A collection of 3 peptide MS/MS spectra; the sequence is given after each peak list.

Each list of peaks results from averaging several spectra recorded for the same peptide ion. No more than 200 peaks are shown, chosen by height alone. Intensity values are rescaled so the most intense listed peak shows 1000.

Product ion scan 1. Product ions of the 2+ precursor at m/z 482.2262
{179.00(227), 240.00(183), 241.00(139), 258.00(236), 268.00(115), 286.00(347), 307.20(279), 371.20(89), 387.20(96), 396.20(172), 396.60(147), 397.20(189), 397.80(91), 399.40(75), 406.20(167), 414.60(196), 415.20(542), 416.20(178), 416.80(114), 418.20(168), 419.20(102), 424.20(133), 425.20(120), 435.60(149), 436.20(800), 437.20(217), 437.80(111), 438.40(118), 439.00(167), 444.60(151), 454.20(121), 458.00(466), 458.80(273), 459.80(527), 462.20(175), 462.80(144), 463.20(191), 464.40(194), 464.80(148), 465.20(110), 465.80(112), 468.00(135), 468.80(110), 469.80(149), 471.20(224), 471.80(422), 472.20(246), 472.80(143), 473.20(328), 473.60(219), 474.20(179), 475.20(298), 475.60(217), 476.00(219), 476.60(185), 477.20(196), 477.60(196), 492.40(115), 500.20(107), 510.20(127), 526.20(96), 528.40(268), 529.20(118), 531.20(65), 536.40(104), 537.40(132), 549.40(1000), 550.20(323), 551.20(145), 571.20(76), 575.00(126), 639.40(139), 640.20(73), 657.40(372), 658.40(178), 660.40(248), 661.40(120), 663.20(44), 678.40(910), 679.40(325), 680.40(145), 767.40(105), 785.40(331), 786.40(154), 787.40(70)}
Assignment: DGLEIEKC[Carbamidomethyl]
Match probability: 99%
Theoretical neutral mass: 962.4379 Da
Intensity explained: 39%
Taxon: Danio rerio
Fragment matches:
179.00	y1
286.00	b3
307.20	y2
397.20	b4-H2O
415.20	b4
416.20	b4+i
436.20	y3
437.20	y3+i
473.20	parent-H2O²⁺
528.40	b5
531.20	y4-H2O
549.40	y4
639.40	b6-H2O
657.40	b6
658.40	b6+i
678.40	y5
679.40	y5+i
767.40	b7-H2O
785.40	b7
786.40	b7+i

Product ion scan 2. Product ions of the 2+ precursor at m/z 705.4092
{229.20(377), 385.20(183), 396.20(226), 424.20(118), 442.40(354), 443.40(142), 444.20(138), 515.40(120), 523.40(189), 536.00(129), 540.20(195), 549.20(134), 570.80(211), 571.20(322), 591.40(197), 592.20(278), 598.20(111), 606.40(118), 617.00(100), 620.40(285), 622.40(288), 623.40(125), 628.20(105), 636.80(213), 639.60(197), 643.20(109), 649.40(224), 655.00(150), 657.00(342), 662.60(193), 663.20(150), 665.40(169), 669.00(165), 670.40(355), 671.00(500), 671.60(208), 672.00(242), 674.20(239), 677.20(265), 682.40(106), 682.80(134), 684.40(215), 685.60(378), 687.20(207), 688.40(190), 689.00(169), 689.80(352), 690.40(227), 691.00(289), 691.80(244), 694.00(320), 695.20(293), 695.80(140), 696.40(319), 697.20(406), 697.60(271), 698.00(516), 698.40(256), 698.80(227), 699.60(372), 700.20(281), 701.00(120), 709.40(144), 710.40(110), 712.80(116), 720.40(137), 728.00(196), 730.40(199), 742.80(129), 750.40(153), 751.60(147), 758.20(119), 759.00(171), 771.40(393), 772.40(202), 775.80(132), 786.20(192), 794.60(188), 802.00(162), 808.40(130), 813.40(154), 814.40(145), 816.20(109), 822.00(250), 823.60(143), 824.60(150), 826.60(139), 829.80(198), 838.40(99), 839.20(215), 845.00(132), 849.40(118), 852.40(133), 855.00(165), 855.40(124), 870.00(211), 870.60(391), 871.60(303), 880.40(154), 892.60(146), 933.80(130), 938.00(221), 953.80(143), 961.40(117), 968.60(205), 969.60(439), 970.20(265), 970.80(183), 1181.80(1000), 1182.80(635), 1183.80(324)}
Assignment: LGGNVVVSLEGRPL
Match probability: 99%
Theoretical neutral mass: 1408.8038 Da
Intensity explained: 22%
Fragment matches:
229.20	y2
385.20	y3
424.20	b5-NH3 or y4-H2O
442.40	y4
443.40	y4+i
523.40	b6-NH3
540.20	b6
571.20	y5
622.40	b7-NH3
623.40	b7-NH3+i
684.40	y6
696.40	parent-H2O²⁺
771.40	y7
772.40	y7+i
870.60	y8
968.60	b10
969.60	y9
1181.80	b12

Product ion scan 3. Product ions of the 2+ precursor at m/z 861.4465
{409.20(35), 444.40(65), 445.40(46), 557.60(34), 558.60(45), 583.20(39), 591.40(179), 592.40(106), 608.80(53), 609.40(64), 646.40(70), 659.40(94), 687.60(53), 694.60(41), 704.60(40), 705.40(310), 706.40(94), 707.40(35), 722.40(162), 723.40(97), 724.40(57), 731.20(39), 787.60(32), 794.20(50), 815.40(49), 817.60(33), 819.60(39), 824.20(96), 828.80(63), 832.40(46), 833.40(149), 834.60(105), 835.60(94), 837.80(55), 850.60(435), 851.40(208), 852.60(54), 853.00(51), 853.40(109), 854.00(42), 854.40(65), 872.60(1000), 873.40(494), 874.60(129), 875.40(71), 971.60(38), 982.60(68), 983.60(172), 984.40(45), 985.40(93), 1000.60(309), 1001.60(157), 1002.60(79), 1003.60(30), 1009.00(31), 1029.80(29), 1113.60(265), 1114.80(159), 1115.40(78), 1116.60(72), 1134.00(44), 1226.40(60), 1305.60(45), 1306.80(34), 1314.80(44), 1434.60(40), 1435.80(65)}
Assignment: NFFSLLQPETGAELR
Match probability: 99%
Theoretical neutral mass: 1720.8784 Da
Intensity explained: 66%
Fragment matches:
409.20	b3
557.60	y10²⁺
591.40	b5-H2O
609.40	b5
646.40	y6
694.60	a6
704.60	b6-H2O
705.40	b6-NH3
706.40	b6-NH3+i
722.40	b6
723.40	b6+i
731.20	y13²⁺
832.40	b7-H2O
833.40	b7-NH3
850.60	b7
851.40	b7+i
853.40	parent-NH3²⁺
872.60	y8
873.40	y8+i
982.60	y9-H2O
983.60	y9-NH3
984.40	y9-NH3+i
1000.60	y9
1001.60	y9+i
1113.60	y10
1305.60	b12
1434.60	b13

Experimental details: In terms of species, the sample is from Danio rerio. Fragmentation used: CID. Fragment masses are of low resolution, good to about 0.5 m/z.